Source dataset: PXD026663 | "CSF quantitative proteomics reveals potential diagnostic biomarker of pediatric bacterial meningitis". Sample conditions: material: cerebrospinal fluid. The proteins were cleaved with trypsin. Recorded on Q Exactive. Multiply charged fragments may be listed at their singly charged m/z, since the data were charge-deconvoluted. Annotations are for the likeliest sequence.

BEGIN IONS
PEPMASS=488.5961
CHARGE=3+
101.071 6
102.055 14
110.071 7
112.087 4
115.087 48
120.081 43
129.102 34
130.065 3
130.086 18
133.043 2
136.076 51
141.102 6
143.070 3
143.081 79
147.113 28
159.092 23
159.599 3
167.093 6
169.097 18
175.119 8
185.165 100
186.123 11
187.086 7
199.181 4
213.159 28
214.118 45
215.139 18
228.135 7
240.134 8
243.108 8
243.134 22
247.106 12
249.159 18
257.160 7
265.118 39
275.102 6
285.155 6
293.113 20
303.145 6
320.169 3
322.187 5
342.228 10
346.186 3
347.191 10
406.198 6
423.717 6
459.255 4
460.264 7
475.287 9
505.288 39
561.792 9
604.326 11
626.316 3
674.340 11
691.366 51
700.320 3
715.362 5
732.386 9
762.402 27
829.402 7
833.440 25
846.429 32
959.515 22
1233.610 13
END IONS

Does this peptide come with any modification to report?
Negative.

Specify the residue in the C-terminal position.
It is lysine (K).

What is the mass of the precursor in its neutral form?
The m/z less the proton mass (1.00728), all multiplied by 3, is 1462.766 Da.

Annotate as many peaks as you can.
147.113 (y1 +K), 347.191 (y3 +AE), 475.287 (y4 +K), 604.326 (y5 +E), 846.429 (y7 +NQ), 423.717 (y7 2+), 959.515 (y8 +L), 561.792 (y9 2+ +Y), 626.316 (y10 2+ +E), 213.159 (b2 +VL), 732.386 (b6), 129.102 (y1-H2O), 130.086 (y1-NH3), 829.402 (y7-NH3), 1233.610 (y10-H2O), 674.340 (y11-NH3 2+), 715.362 (b6-NH3), 185.165 (a2), 406.198 (int LEY), 101.071 (imm(Q)), 102.055 (imm(E)), 136.076 (imm(Y))

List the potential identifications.
1. VLEYLNQEKAEK, probability 0.99

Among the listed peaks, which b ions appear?
b2 and b6.

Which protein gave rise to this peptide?
Secretogranin-2 (SCG2, P13521), residues 593 to 604.

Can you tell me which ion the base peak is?
The peak at m/z 185.165 comes from a2, that is, the first 2 residues (VL), charge 1+, minus CO.